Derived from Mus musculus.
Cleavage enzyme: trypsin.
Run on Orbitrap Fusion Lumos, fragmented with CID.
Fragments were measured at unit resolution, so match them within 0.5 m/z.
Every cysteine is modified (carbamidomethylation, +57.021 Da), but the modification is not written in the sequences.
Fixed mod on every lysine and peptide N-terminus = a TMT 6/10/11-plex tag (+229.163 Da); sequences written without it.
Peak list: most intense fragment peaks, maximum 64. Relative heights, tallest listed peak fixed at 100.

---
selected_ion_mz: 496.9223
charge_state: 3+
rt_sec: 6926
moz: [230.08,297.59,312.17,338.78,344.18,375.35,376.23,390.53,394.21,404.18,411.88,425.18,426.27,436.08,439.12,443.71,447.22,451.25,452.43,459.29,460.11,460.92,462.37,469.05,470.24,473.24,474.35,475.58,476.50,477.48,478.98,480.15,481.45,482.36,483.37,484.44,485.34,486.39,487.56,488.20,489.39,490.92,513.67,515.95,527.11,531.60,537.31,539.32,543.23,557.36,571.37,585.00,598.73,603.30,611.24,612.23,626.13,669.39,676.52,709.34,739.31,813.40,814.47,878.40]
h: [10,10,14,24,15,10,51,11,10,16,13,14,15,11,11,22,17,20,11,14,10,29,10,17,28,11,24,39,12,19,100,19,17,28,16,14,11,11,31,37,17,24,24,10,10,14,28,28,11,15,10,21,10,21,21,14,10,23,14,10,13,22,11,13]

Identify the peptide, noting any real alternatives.
1. NDGSFGAWLHR (prob. 99%)

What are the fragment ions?
312.17: y2
344.18: b1
404.18: b6++
425.18: y3
443.71: y7++
459.29: b2
487.56: y8++
488.20: a3
515.95: y9++
603.30: b4
611.24: y4
739.31: y6
878.40: b7

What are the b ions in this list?
b1, b2, b4, b6 and b7.

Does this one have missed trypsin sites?
None.

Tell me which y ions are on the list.
y2, y3, y4, y6, y7, y8 and y9.

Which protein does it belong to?
Complement C4-B (C4b, P01029), residues 1058 to 1068.